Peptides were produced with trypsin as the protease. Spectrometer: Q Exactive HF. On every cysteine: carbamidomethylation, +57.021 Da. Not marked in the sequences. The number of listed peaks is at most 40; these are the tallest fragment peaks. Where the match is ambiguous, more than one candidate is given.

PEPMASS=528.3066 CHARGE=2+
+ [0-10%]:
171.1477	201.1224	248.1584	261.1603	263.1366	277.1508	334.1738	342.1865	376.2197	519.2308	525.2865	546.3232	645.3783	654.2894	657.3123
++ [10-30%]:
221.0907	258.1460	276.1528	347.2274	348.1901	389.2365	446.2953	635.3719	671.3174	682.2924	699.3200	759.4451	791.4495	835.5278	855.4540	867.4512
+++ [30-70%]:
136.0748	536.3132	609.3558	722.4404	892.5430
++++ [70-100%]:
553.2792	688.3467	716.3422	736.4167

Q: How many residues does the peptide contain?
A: It has 9 residues.

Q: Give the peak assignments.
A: [(136.0748, "imm. Y"), (221.0907, "b2"), (248.1584, "y2"), (334.1738, "b3"), (347.2274, "y3"), (376.2197, "int(IYV)"), (446.2953, "y4"), (609.3558, "y5"), (722.4404, "y6"), (835.5278, "y7"), (892.5430, "y8")]

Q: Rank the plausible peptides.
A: YGLIYVVTK
Confidence: 0.99